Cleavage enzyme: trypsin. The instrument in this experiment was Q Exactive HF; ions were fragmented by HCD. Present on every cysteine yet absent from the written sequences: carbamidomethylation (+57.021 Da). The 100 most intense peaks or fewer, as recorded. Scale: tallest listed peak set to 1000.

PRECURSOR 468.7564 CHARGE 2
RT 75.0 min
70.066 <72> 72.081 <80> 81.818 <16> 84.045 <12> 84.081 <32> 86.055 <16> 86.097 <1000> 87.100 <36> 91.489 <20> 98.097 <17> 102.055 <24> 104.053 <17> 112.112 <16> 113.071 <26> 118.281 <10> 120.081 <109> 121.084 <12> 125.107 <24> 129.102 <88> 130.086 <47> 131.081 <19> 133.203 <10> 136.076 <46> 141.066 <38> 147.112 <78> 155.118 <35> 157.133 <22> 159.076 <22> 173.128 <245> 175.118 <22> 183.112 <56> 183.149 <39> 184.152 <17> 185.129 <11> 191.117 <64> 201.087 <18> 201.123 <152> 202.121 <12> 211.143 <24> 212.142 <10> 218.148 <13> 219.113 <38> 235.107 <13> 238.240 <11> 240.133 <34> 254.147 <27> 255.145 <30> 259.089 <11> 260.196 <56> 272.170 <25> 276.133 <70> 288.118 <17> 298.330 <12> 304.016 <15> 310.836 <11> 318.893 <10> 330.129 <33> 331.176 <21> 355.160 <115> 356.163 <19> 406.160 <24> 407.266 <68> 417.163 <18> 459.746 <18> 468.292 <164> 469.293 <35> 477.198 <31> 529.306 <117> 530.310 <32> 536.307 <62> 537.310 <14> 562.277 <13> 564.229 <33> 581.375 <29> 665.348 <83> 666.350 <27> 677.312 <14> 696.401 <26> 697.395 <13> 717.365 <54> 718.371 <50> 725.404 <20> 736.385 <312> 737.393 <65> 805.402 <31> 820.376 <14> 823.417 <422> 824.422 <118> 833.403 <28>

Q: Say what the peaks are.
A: 147.112 (y1 +K), 260.196 (y2 +L), 407.266 (y3 +F), 536.307 (y4 +E), 665.348 (y5 +E), 736.385 (y6 +A), 823.417 (y7 +S), 201.123 (b2 +IS), 677.312 (b6), 129.102 (y1-H2O), 130.086 (y1-NH3), 805.402 (y7-H2O), 183.112 (b2-H2O), 254.147 (b3-H2O), 173.128 (a2), 459.746 (precursor-H2O++), 131.081 (int. SA-CO), 141.066 (int. SA-H2O), 159.076 (int. SA), 201.087 (int. AE), 288.118 (int. SAE), 330.129 (int. AEE), 406.160 (int. EEF), 417.163 (int. SAEE), 477.198 (int. AEEF), 84.045 (E-H2O immonium), 84.081 (K-NH3 immonium), 86.097 (L/I immonium), 102.055 (E immonium), 120.081 (F immonium), 87.100 (L/I immonium M+1), 121.084 (F immonium M+1), 537.310 (y4 M+1), 666.350 (y5 M+1), 737.393 (y6 M+1), 824.422 (y7 M+1)

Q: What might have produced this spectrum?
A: ISAEEFLK [0.99]

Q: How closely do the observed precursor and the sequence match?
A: A theoretical m/z of 468.7555 puts the error at +2.0 ppm.

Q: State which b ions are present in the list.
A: b2 and b6.

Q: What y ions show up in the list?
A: y1, y2, y3, y4, y5, y6 and y7.

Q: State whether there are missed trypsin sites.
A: None present.